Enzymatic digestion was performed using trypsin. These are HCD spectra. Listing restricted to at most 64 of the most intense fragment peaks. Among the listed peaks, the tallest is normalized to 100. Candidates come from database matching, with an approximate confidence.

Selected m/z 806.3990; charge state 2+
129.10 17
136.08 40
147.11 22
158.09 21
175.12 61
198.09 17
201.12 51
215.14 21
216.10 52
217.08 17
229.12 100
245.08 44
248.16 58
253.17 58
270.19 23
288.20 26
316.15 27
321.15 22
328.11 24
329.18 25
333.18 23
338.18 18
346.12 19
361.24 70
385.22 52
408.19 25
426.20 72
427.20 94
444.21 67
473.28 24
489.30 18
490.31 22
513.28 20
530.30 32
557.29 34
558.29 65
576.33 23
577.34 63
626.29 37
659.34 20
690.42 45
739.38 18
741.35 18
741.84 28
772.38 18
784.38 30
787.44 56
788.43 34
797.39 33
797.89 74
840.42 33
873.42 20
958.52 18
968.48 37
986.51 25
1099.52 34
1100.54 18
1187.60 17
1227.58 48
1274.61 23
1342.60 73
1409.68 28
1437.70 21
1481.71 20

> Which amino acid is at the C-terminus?
R (arginine).

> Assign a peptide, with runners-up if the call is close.
IRDQMQTISNSYR - 99%

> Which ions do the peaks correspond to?
136.08 immonium Y; 158.09 y1-NH3; 175.12 y1; 253.17 b2-NH3; 270.19 b2; 321.15 y2-NH3; 338.18 y2; 385.22 b3; 408.19 y3-NH3; 513.28 b4; 626.29 y5; 739.38 y6; 741.35 y12-NH3++; 772.38 b6; 797.39 precursor-H2O++; 797.89 precursor-NH3++; 840.42 y7; 873.42 b7; 968.48 y8; 986.51 b8; 1099.52 y9; 1227.58 y10; 1274.61 b11; 1342.60 y11

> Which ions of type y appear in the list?
y1, y2, y5, y6, y7, y8, y9, y10 and y11.

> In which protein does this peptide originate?
Cas scaffolding protein family member 4 (CASS4, Q9NQ75), residues 516 to 528.

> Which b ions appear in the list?
b2, b3, b4, b6, b7, b8 and b11.

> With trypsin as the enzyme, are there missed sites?
Yes, 1; the enzyme did not cut after R2.